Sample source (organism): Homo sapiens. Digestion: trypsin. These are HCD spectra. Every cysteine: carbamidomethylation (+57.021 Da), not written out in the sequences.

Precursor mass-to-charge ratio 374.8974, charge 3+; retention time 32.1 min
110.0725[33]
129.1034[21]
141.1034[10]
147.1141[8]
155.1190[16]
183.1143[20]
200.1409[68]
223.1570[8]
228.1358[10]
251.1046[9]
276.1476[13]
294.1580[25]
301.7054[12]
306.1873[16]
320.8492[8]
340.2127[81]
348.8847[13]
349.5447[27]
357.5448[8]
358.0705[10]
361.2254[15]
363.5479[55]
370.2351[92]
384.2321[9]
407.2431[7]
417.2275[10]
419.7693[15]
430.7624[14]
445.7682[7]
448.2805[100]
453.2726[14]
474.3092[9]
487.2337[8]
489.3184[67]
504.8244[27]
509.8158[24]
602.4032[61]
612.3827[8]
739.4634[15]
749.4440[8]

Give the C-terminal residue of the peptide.
The residue is lysine (K).

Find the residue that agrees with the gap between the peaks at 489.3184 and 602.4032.
The interval measures 113.0848 and matches leucine or isoleucine (L/I), residue mass 113.0841.

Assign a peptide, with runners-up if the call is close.
NLGVHISRVK
P(correct): 99%

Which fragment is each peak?
110.0725 immonium H; 129.1034 y1-H2O; 147.1141 y1; 200.1409 a2; 228.1358 b2; 294.1580 int. GVH; 301.7054 y5^2; 370.2351 y6^2; 407.2431 int. LGVH; 419.7693 y7^2; 448.2805 y8^2; 489.3184 y4; 504.8244 y9^2; 602.4032 y5; 739.4634 y6

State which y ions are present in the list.
y1, y4, y5, y6, y7, y8 and y9.